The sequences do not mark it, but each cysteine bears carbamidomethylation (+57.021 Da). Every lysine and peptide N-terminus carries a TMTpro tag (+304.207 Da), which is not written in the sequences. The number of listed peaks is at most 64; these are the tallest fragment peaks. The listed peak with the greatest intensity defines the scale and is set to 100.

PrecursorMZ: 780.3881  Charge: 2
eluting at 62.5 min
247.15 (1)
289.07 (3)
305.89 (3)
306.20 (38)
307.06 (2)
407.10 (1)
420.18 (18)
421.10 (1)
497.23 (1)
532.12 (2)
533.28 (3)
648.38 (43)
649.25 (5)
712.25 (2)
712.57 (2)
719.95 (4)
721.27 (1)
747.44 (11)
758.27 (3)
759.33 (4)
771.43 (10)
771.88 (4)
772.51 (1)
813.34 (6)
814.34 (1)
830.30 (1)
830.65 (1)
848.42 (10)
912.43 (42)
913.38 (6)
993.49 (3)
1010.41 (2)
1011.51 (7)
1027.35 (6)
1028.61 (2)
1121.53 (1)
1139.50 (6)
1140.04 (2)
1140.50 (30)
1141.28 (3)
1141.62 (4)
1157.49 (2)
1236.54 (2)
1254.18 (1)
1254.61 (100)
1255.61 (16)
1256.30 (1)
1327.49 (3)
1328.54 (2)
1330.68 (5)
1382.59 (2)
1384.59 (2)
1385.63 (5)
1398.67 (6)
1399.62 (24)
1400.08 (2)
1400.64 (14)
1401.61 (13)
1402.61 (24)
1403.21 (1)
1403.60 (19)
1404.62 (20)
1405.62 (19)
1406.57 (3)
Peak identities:
* 289.07 = y2-17
* 306.20 = y2
* 420.18 = b1
* 533.28 = b2
* 648.38 = b3
* 649.25 = b3 iso1
* 712.25 = y5
* 747.44 = b4
* 771.43 = precursor-18^2
* 813.34 = y6
* 814.34 = y6 iso1
* 848.42 = b5
* 912.43 = y7
* 913.38 = y7 iso1
* 993.49 = b6-18
* 1011.51 = b6
* 1027.35 = y8
* 1121.53 = b7-18
* 1139.50 = b7
* 1140.50 = y9
* 1254.61 = b8
* 1255.61 = b8 iso1
* 1385.63 = b9
Best match: DLDVTYQDMR
How sure: confident
Other contenders: none
Modified residues: only the fixed ones; Elemental formula: C60[13C]7H107N15[15N]2O23S; Theoretical neutral mass: 1558.7622 Da; Error: -0.4 ppm; Share of listed intensity explained: 64%; Bond coverage: 9 of 9; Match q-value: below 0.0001; Residues whose order the peaks leave open: none

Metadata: This sample is of Streptomyces formicae origin. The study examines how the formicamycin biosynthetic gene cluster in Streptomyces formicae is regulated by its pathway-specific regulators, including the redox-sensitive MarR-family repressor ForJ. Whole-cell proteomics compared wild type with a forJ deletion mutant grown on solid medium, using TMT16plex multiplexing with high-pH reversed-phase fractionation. The sample was digested using trypsin. MS/MS on Orbitrap Eclipse, fragmentation by CID. MS2 resolution: low (0.5 m/z tolerance).